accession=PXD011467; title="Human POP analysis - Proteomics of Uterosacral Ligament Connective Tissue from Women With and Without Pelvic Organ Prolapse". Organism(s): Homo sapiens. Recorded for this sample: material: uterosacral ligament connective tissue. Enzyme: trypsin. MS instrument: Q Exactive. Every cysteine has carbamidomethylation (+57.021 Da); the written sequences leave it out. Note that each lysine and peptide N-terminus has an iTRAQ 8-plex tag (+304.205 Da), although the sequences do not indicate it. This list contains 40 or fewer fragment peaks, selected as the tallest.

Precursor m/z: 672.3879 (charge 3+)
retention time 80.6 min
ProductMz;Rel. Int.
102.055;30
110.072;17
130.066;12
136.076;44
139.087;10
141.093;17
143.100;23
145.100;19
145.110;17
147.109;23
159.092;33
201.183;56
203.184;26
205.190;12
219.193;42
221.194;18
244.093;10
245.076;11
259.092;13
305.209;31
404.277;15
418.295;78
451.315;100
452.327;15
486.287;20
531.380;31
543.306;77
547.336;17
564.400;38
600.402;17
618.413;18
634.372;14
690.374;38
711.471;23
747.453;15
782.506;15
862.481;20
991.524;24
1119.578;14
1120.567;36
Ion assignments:
mz,ion
451.315,y1 +K
564.400,y2 +L
711.471,y3 +F
782.506,y4 +A
418.295,b1 +I
547.336,b2 +E
634.372,b3 +S
747.453,b4 +L
862.481,b5 +N[+0.9840]
991.524,b6 +E
1120.567,b7 +E
102.055,imm(E)
305.209,intact tag
Sequence: IESLN[+0.9840]EEIAFLK, probability 0.99
Modifications: deamidation on N5; Formula: C78[13C]14H151N19[15N]2O28; Share of listed intensity explained: 41%; Bonds covered: 11 of 11; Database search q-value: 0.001; Protein: Desmin (DES, P17661); Taxon: Homo sapiens; Measured neutral mass: 2014.142 Da; Order not shown by the fragments: none